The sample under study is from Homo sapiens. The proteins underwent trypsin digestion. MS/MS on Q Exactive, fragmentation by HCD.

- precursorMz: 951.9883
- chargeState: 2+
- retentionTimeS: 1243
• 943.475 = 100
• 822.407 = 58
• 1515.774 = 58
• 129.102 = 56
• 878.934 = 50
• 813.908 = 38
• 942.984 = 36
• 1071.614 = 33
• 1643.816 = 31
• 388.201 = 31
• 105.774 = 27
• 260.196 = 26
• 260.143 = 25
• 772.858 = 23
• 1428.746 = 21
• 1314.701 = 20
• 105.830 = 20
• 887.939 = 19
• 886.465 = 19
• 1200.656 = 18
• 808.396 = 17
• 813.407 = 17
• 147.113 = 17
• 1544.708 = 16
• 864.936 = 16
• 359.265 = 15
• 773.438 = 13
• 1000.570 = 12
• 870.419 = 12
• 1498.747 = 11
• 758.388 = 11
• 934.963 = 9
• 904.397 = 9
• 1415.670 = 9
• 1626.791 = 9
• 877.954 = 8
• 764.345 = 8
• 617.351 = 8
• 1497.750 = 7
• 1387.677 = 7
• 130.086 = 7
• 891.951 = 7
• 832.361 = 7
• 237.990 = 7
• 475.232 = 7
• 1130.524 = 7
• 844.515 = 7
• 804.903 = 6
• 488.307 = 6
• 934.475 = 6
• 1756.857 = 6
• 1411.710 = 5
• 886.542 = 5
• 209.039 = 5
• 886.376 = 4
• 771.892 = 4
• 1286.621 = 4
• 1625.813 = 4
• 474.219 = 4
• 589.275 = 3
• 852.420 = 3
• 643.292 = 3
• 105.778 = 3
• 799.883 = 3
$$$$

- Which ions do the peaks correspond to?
  129.102  y1-H2O
130.086  y1-NH3
147.113  y1
260.143  b2
260.196  y2
359.265  y3
388.201  b3
475.232  b4
488.307  y4
589.275  b5
617.351  y5
758.388  y13 2+
764.345  b13-NH3 2+
772.858  b13 2+
813.407  y14-H2O 2+
813.908  y14-NH3 2+
832.361  b7
870.419  b15-NH3 2+
877.954  y15-NH3 2+
878.934  b15 2+
886.376  b8-NH3
886.465  y15 2+
886.542  y7
942.984  parent-H2O 2+
943.475  parent-NH3 2+
1000.570  y8
1071.614  y9
1130.524  b10
1200.656  y10
1286.621  b11
1314.701  y11
1387.677  a12
1411.710  y12-NH3
1415.670  b12
1428.746  y12
1497.750  y13-H2O
1498.747  y13-NH3
1515.774  y13
1544.708  b13
1625.813  y14-H2O
1626.791  y14-NH3
1756.857  b15

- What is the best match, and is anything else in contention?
  - MKQSNNEANLREEVLK (99%)

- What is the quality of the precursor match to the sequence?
  The error is -0.5 ppm relative to the theoretical m/z of 951.9887.

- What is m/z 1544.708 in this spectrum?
  Identity of m/z 1544.708: b13 - the first 13 residues (MKQSNNEANLREE), charge 1+.